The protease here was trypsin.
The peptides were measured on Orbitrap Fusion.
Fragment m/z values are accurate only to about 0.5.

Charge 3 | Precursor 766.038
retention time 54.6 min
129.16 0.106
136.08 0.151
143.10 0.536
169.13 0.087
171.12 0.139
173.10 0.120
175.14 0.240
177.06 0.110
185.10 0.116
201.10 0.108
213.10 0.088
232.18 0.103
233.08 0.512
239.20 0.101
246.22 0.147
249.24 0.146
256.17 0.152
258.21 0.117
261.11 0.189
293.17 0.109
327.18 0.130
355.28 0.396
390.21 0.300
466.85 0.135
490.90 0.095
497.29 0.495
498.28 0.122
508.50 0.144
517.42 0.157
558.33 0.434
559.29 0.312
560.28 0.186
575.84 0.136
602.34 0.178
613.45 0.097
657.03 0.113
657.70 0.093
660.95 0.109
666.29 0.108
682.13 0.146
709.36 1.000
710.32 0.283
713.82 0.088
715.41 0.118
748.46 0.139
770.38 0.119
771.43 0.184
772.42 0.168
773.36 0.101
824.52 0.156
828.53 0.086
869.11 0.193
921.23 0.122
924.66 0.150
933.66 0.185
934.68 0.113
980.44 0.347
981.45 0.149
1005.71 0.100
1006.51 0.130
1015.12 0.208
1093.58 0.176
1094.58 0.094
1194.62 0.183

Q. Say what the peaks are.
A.
- 136.08: immonium Y
- 143.10: a2
- 171.12: b2
- 175.14: y1
- 232.18: y2
- 249.24: y4++
- 355.28: y6++
- 490.90: y9++
- 497.29: y4
- 498.28: y4 isotope
- 602.34: b10++
- 666.29: y12++
- 709.36: y6
- 710.32: y6 isotope
- 824.52: y7
- 869.11: y15++
- 933.66: y16++
- 980.44: y9
- 981.45: y9 isotope
- 1015.12: y17++
- 1093.58: y10
- 1094.58: y10 isotope
- 1194.62: y11

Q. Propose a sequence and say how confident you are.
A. AVPYEYEIHTIGVDPDHQGR
How sure: 0.99

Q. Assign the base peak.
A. m/z 709.36, ion y6, the last 6 residues (PDHQGR), charge 1+.

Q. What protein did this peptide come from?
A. Ribosomal-protein-alanine acetyltransferase (rimI, A0QSS0), residues 71 to 90.

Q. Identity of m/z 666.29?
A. The identity of the m/z 666.29 peak is y12++: the last 12 residues (HTIGVDPDHQGR), charge 2+.

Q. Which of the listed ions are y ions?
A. y1, y2, y4, y6, y7, y9, y10, y11, y12, y15, y16 and y17.